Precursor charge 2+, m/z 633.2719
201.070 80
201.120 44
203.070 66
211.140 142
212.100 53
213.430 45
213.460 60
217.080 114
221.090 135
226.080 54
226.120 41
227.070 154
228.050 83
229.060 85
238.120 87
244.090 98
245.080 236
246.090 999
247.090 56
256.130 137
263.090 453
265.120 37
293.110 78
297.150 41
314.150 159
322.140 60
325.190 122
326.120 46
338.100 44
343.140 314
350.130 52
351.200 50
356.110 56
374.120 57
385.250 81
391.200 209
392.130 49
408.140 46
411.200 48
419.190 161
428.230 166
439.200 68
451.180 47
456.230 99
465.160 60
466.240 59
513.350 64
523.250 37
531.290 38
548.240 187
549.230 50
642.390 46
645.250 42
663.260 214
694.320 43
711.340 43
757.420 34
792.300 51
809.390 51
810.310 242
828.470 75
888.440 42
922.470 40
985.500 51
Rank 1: MNPLPTGYEDE (prob. 0.99)
Modified residues: none
Elemental formula: C54H80N12O21S
Theoretical neutral mass: 1264.5282 Da
Precursor error: +0.9 ppm
Matched intensity: 59%
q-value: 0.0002
From protein: Cytochrome c oxidase subunit 6A1, mitochondrial (Cox6a1, P10818)
Location: 101-111
Protein's organism: Rattus norvegicus
Precursor neutral mass: 1264.529 Da
Residues whose order the peaks leave open: M1-N2, P5-G7, D10-E11
Marked peaks:
internal GY 221.090
b2-NH3 229.060
internal PTG-H2O 238.120
y2-H2O 245.080
b2 246.090
internal PTG 256.130
y2 263.090
internal YE-CO 265.120
internal YE 293.110
internal TGY 322.140
b3-NH3 326.120
b3 343.140
y3-H2O 374.120
y3 392.130
internal YED 408.140
internal PTGY 419.190
a4 428.230
b4-NH3 439.200
internal TGYE 451.180
b4 456.230
internal GYED 465.160
internal PTGYED 663.260
b7-NH3 694.320
b7 711.340
y7-H2O 792.300
y7 810.310

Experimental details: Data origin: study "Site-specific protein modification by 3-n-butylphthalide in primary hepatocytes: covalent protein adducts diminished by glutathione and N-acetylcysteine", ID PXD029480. Sample source (organism): Rattus norvegicus. The protein sample was treated with trypsin for digestion. Note that the instrument was Q Exactive HF-X.